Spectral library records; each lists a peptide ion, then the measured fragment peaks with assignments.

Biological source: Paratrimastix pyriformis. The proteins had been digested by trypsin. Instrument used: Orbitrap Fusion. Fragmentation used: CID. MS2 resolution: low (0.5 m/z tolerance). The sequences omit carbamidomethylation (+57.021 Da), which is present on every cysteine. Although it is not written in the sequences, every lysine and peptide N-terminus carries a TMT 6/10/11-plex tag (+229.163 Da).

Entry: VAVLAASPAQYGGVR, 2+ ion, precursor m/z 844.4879
329.35	2343 = b1
400.25	5986 = b2
499.41	2585 = b3
600.38	2179
612.62	4712 = b4
660.47	2656
662.44	2742 = y6-NH3
683.34	4280 = b5
713.47	10000
717.42	2864
737.70	2385
754.34	3472 = b6
773.32	2500
780.10	3677
787.05	2239
799.24	5469
800.39	2637
808.08	5303
811.65	2231
812.63	6021
817.43	3008
821.90	2273
822.99	5444
825.89	3735
826.58	5469
827.29	2283
832.27	4211
835.39	3240 = prec-H2O^2
836.10	2222
884.33	3284
899.77	2396
934.73	3154 = y9
1005.43	4387 = y10
1076.58	6426 = y11
1187.40	2913
1188.51	3889
1189.78	6367 = y12
1190.43	2428
1359.85	4153 = y14
1514.09	2284 = b14
Assignment confidence: secure

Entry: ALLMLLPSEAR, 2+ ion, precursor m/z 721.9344
230.28	1512
246.31	2986 = y2
273.28	969 = a1
301.24	2798 = b1
386.29	927 = a2
414.34	3557 = b2
499.33	822 = a3
526.81	566
527.44	4734 = b3
542.22	1819
559.26	5063 = y5
560.25	496 = y5+i
639.91	1179
655.89	1757
658.37	4722 = b4
672.45	3367 = y6
700.85	632
704.39	483
707.24	814
712.92	2015 = prec-H2O^2
743.36	597
771.57	7354 = b5
785.47	3538 = y7
806.29	541
856.67	559 = a6
884.69	10000 = b6
886.05	475
916.57	5776 = y8
959.72	1060
1029.76	5601 = y9
1142.88	3379 = y10
1179.83	771 = b9-H2O
1197.84	2776 = b9
1213.90	1351
1268.92	623 = b10
1284.88	978
1285.89	1007
1286.87	714
1287.92	2520
1288.93	2111
Assignment confidence: secure